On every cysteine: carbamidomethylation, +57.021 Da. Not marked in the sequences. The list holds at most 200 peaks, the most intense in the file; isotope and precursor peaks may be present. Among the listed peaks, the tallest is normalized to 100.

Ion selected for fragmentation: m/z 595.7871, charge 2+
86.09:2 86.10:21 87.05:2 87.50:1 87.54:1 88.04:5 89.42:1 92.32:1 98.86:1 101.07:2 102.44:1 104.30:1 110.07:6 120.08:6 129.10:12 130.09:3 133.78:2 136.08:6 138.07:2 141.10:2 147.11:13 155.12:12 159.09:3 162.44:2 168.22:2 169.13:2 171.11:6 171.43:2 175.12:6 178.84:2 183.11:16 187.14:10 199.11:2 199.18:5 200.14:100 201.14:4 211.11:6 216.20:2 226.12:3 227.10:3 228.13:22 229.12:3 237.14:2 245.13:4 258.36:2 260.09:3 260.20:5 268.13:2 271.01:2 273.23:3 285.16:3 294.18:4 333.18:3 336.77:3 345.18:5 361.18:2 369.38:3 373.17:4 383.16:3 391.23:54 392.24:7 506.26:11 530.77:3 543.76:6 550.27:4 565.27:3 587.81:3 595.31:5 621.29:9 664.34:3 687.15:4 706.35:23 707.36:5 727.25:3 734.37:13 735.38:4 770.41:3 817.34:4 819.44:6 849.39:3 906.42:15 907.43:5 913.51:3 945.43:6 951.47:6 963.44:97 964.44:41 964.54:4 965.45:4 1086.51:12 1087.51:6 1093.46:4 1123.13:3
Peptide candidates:
- NLGGDIDDPFK 0.99
Mods: none; Error: -1.6 ppm; Backbone bonds with an ion: 9 of 10; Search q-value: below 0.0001; Precursor neutral mass: 1189.560 Da; Order not shown by the fragments: N1-L2
Explained peaks:
Imm-L/I: 86.10
a1: 87.05
Imm-D: 88.04
Imm-F: 120.08
y1-H2O: 129.10
y1-NH3: 130.09
y1: 147.11
LG internal: 171.11
a2: 200.14
a2 13C: 201.14
b2-NH3: 211.11
b2: 228.13
DI internal: 229.12
PF internal: 245.13
b3-NH3: 268.13
b3: 285.16
y2: 294.18
y3: 391.23
y3 13C: 392.24
y4: 506.26
y5: 621.29
y6: 734.37
y6 13C: 735.38
y7: 849.39
y8: 906.42
y8 13C: 907.43
y9-H2O: 945.43
y9: 963.44
y9 13C: 964.44
y9 13C2: 965.45
Probably mixed in: SDGIIPASEFR [z=2] - y1 175.12, b3 260.09, b4 373.17, y6 706.35, y7 819.44

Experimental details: Derived from Prevotella intermedia ATCC 25611 = DSM 20706. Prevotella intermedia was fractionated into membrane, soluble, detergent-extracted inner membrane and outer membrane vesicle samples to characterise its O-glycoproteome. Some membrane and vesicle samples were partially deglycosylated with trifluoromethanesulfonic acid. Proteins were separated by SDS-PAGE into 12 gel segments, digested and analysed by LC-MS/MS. Conditions of this sample: strain: ATCC 25611. The sample was digested using trypsin. MS/MS acquired on Orbitrap Fusion Lumos.